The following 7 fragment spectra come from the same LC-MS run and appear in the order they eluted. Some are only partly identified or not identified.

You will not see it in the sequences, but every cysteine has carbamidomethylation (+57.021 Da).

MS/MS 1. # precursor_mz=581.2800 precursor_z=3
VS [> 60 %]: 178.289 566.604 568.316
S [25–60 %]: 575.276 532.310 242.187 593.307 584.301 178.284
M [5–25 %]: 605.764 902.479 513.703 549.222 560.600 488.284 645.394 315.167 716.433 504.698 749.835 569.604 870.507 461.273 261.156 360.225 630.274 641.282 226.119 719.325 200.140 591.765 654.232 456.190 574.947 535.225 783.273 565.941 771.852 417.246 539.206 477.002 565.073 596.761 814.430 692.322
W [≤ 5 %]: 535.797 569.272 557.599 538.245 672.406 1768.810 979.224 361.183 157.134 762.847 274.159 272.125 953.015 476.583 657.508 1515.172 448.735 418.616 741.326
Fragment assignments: b2 200.140; y2 261.156; b3 315.167; y3 360.225; b8^2+ 456.190; y4 461.273; b9-H2O^2+ 504.698; b9^2+ 513.703; y5 532.310; y10-H2O^2+ 535.797; b5 539.206; b10^2+ 549.222; y15^3+ 557.599; prec-H2O^3+ 575.276; y11-H2O^2+ 593.307; b11-H2O^2+ 596.761; b11^2+ 605.764; b12^2+ 641.282; y6 645.394; b6 654.232; y7 716.433; y14-H2O^2+ 762.847; y14^2+ 771.852; b7 783.273; y8-NH3 814.430
Peptide call: AKDEADEKDAIATVNK and an aluminium ion in place of three protons (+23.958 Da), position not fixed by the fragments (90%)

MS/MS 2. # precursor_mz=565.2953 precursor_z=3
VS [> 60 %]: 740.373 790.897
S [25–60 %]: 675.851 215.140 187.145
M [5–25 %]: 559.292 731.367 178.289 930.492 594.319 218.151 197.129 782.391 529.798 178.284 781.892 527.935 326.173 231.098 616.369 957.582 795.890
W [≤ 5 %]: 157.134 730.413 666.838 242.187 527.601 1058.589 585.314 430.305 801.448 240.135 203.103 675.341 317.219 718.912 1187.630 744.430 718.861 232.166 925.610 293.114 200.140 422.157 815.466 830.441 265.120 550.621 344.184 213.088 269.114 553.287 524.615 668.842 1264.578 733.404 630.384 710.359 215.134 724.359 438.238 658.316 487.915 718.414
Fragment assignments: no ion series assigned
Peptide call: no peptide assigned

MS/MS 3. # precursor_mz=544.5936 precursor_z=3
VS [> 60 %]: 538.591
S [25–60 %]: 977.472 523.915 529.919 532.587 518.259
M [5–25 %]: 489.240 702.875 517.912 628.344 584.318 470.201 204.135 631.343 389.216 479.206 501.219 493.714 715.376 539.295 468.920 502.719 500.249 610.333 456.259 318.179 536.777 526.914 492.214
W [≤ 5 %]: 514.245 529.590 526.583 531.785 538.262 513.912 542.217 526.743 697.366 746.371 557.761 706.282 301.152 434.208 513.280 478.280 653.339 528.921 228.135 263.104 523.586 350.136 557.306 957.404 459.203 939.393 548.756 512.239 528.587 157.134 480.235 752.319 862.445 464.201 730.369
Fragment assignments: y2 204.135; int FD 263.104; y3-NH3 301.152; y3 318.179; int SFD 350.136; y4 389.216; b4 456.259; y8^2+ 459.203; b9-H2O^2+ 480.235; b9^2+ 489.240; y9-H2O^2+ 493.714; y9^2+ 502.719; b10-H2O^2+ 536.777; prec-H2O^3+ 538.591; b5-H2O 539.295; y5 542.217; b5 557.306; b6-H2O 610.333; b6 628.344; b7-H2O 697.366; b7 715.376; y7-H2O 752.319; b8 862.445; b9 977.472
Peptide call: LRGETASFDIEANGK, carrying an aluminium ion in place of three protons (+23.958 Da) at an undetermined site (90%)

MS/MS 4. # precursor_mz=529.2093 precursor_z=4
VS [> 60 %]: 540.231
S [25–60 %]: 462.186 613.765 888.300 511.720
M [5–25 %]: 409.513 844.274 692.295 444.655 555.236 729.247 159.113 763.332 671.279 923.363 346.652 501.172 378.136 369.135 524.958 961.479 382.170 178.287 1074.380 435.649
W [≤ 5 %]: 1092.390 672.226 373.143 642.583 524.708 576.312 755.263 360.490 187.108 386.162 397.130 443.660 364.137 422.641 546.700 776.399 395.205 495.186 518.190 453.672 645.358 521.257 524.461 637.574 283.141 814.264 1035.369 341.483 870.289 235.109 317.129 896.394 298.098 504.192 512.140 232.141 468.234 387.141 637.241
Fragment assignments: a2 159.113; b2 187.108; y2 232.141; int HC 298.098; int GVC 317.129; y8^3+ 341.483; y5^2+ 346.652; y9^3+ 360.490; int CAH 369.135; y6^2+ 382.170; y3 395.205; y10^3+ 409.513; y7-NH3^2+ 453.672; y7^2+ 462.186; y8^2+ 511.720; prec-H2O^4+ 524.708; prec-NH3^4+ 524.958; y9^2+ 540.231; y4 555.236; y10^2+ 613.765; y11^2+ 671.279; b6 672.226; y5 692.295; b7-H2O 755.263; y6 763.332; b8-H2O 870.289; b8 888.300; y7 923.363; b9 1035.369; b10-H2O 1074.380; b10 1092.390
Peptide call: SVVSCDTDFGVCAHCYGR with an aluminium ion in place of three protons (+23.958 Da) (unlocalised) (90%)

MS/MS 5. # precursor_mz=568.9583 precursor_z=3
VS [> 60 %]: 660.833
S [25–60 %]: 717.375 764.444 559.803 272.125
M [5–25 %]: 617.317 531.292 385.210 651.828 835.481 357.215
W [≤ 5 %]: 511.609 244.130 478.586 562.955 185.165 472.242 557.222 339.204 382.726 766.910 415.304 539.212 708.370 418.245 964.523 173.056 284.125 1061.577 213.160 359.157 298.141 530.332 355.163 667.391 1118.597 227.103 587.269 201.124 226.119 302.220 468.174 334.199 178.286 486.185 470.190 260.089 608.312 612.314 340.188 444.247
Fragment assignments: b2 173.056; int VI-CO 185.165; int IS 201.124; int VI 213.160; int PE 227.103; a3 244.130; int SDG 260.089; b3 272.125; int GPE 284.125; int PEA 298.141; y2 302.220; y5^2+ 334.199; int GPEA 355.163; a4 357.215; y6^2+ 382.726; b4 385.210; y3 415.304; y7^2+ 418.245; a5 444.247; b5 472.242; y13^3+ 478.586; y14^3+ 511.609; y4 530.332; y9^2+ 531.292; y10^2+ 559.803; prec-H2O^3+ 562.955; b6 587.269; y11-H2O^2+ 608.312; y11^2+ 617.317; y12-H2O^2+ 651.828; y12^2+ 660.833; y5 667.391; y13-H2O^2+ 708.370; y13^2+ 717.375; y6 764.444; y14^2+ 766.910; y7 835.481; y8 964.523; y9 1061.577; y10 1118.597
Peptide call: GDVISDGPEAPHDILR[Methyl] (85%)

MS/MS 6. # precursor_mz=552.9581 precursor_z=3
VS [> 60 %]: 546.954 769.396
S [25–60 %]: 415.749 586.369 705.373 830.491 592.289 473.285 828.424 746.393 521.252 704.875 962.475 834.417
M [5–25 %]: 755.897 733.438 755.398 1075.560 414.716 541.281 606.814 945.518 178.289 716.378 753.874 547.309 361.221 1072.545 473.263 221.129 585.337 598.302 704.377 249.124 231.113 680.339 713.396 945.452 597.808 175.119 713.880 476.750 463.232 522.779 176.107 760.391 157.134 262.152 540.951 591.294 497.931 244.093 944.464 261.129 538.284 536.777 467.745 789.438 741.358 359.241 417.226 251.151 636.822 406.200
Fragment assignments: y1 175.119; a2 221.129; b2-H2O 231.113; b2 249.124; int IH 251.151; y4^2+ 261.129; y2 262.152; y3 361.221; b8-H2O^2+ 467.745; b8^2+ 476.750; y4 521.252; y9^2+ 538.284; prec-H2O^3+ 546.954; y5 592.289; y10-H2O^2+ 597.808; y10-NH3^2+ 598.302; y10^2+ 606.814; y12^2+ 704.875; y6 705.373; y13-H2O^2+ 746.393; y13^2+ 755.398; y13^2+ 13C 755.897; y7 834.417; y8-H2O 944.464; y8-NH3 945.452; y8 962.475; y9 1075.560
Peptide call: FTT[Dehydrated]IHIQELACVSR (80%); or FT[Dehydrated]TIHIQELACVSR (5%)

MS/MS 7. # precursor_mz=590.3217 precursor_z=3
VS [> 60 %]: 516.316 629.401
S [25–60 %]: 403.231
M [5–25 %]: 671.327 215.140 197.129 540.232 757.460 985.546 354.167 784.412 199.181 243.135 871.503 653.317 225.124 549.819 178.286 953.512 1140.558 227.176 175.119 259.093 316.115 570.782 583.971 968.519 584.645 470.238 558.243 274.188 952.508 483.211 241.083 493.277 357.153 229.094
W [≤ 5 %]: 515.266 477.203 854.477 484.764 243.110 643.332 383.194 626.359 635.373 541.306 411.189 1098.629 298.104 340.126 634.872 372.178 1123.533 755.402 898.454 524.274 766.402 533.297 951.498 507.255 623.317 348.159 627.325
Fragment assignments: no ion series assigned
Peptide call: unassigned

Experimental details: The biological material was derived from Escherichia coli. The study examines how the 30S ribosomal subunit is recruited to mRNAs by ribosomal protein bS1 and RNA polymerase, combining cryo-EM, single-molecule fluorescence and whole-cell cross-linking mass spectrometry. These runs are peptide size-exclusion fractions of one cross-linked E. coli sample enriched by RNA polymerase (RpoB) pull-down, each injected once or twice. Sample conditions: fraction: peptide SEC fraction 10. Proteolytic enzyme: trypsin. Instrument: Orbitrap Fusion Lumos, HCD.